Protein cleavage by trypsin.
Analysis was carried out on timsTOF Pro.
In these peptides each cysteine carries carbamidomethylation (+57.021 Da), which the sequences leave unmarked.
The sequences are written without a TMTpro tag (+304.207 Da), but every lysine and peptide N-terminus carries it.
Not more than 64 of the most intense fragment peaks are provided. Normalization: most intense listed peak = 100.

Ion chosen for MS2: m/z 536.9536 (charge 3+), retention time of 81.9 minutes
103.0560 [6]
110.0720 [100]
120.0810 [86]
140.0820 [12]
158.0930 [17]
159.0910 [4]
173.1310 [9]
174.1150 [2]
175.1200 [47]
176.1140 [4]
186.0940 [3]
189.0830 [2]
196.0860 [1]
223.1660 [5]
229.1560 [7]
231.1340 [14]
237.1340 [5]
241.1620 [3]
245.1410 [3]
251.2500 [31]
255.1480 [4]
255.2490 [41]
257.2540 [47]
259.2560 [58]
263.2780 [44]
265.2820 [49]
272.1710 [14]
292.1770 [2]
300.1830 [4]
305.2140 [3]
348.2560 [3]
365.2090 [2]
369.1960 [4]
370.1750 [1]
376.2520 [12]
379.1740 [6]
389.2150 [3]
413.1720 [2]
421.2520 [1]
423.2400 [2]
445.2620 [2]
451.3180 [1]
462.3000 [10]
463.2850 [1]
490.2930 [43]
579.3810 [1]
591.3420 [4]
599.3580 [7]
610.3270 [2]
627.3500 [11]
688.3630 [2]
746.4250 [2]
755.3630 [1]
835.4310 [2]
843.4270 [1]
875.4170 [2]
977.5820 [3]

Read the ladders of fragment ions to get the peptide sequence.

The precursor at m/z 536.9536 with charge 3+ has a neutral mass of 1607.839 Da.

Here is the y series, read from the C-terminus and starting from water plus a proton (19.018):
y1 175.1200: +156.1022 = R
y2 272.1710: +97.0510 = P
y? 688.3630: +416.1920 = an unresolved gap
y? 835.4310: +147.0680 = F
Step from the final y ion to the whole peptide (MH+): 773.42 = an unresolved gap

b ladder from the N-terminus, baseline proton = 1.007:
b1 376.2520: +375.2447 = A with the terminal +304.21
b2 490.2930: +114.0410 = N
b3 627.3500: +137.0570 = H

Joining the ladders at b 627.3500 and y 835.4310: 147.07 = F

Result: ANHFF(416.1920 Da)PR, incomplete where a mass is shown.

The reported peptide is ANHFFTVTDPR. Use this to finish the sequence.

416.1920 Da is TVTD, whose residues add up to 416.191.
Whole peptide: calculated 1607.838 Da, measured 1607.839.

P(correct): 0.99
Identified fragments: y(1)+ at 175.1200, y(2)+ at 272.1710, y(6)+ at 688.3630, y(7)+ at 835.4310, b(1)+ at 376.2520, b(2)+ at 490.2930, b(3)+ at 627.3500, y(1)-NH3+ at 158.0930, y(2)-NH3+ at 255.1480, y(3)-NH3+ at 370.1750, b(3)-NH3+ at 610.3270, a(1)+ at 348.2560, a(2)+ at 462.3000, a(3)+ at 599.3580, immonium H at 110.0720, immonium F at 120.0810, cleaved tag at 305.2140